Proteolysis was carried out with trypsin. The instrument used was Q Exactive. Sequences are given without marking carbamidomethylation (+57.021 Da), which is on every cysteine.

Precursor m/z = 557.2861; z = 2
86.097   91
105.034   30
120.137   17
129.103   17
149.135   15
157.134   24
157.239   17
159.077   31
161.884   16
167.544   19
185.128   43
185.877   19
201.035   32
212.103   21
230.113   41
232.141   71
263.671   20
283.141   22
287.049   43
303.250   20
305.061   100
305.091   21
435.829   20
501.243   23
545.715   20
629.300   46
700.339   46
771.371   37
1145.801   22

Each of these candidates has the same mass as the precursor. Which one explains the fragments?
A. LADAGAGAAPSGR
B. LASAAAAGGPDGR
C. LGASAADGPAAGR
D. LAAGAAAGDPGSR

Candidate B, LASAAAAGGPDGR. Series b and y, matched ions: 2 for A, 6 for B, 1 for C and 1 for D.

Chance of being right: 0.99
Fragment assignments:
86.10  L/I immonium
157.13  a2
159.08  internal AS
185.13  b2
212.10  internal GGP
230.11  internal ASA
232.14  y2
283.14  internal AGGP
501.24  y5
629.30  y7
700.34  y8
771.37  y9